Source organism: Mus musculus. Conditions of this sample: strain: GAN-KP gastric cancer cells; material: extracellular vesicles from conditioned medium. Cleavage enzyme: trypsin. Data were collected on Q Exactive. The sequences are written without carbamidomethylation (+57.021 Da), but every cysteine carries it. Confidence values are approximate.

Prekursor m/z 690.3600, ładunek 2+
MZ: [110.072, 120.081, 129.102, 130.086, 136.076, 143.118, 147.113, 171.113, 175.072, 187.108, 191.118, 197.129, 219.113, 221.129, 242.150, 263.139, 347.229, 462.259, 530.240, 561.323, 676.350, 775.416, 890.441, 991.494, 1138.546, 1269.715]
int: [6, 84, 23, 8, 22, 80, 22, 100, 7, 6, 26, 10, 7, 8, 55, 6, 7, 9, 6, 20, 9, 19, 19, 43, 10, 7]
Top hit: GLAFTDVDVDSIK (99%)
Molecular formula: C61H98N14O22; Cleavages seen: 10 of 12; Precursor neutral mass: 1378.705 Da; Stretches of unproven order: G1-L2, S11-I12
Ions assigned: {"120.081": "immonium F", "129.102": "y1-H2O", "130.086": "y1-NH3", "143.118": "a2", "147.113": "y1", "171.113": "b2", "191.118": "int. AF-CO", "219.113": "int. AF", "242.150": "b3", "347.229": "y3", "462.259": "y4", "561.323": "y5", "676.350": "y6", "775.416": "y7", "890.441": "y8", "991.494": "y9"}